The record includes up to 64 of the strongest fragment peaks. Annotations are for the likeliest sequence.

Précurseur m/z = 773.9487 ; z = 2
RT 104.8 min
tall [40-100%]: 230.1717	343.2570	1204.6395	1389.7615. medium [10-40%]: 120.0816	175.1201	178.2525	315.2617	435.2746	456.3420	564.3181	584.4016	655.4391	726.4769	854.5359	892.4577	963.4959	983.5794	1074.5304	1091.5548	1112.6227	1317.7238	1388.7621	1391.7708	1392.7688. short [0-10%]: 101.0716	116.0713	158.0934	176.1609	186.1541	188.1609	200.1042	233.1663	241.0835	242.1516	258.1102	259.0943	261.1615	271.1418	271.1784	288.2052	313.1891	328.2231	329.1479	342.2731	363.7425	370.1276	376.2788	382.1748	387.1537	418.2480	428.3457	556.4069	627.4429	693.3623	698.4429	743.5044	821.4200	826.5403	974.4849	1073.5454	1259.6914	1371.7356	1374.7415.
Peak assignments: 230.1717: tag ion; 1204.6395: y10+; 343.2570: b1+; 315.2617: a1+; 175.1201: y1+; 584.4016: b3+; 655.4391: b4+; 1091.5548: y9+; 963.4959: y8+; 726.4769: b5+; 456.3420: b2+; 1112.6227: b8+; 564.3181: y4+; 435.2746: y3+; 120.0816: imm. F; 854.5359: b6+; 983.5794: b7+; 892.4577: y7+; 1074.5304: y9-NH3+; 271.1784: y2-NH3+; 258.1102: int(QE); 200.1042: int(QA); 158.0934: y1-NH3+; 233.1663: int(FL-CO); 241.0835: int(EE-H2O); 1259.6914: b9+; 313.1891: int(LQA); 387.1537: int(QEE); 418.2480: y3-NH3+; 242.1516: int(LQ); 1073.5454: y9-H2O+; 556.4069: a3+; 271.1418: int(QAA); 288.2052: y2+; 821.4200: y6+; 693.3623: y5+; 259.0943: int(EE); 329.1479: int(AQE); 101.0716: imm. Q; 627.4429: a4+; 428.3457: a2+; 826.5403: a6+; 261.1615: int(FL)
Plausible peptides:
#1 (+229.16)-ILQAAQEEFLR (0.99)
Elemental formula: C67[13C]4H116N17[15N]O20
Calculated monoisotopic mass: 1545.8718 Da
Precursor error: +7.1 ppm
Matched intensity: 73%
Bonds covered: 10 of 10
Protein's organism: Desulfitobacterium hafniense
Measured neutral mass: 1545.883 Da
Order taken from the database: none

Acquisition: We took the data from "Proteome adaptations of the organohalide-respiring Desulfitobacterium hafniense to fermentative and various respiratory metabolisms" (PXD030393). The biological source of the sample is Desulfitobacterium hafniense DCB-2. Sample conditions: strain: DCB-2; material: cells; extract: OFF-Gel peptide fraction; fraction: 02. Protease: trypsin. How were the spectra acquired? On Orbitrap Fusion Lumos, using HCD.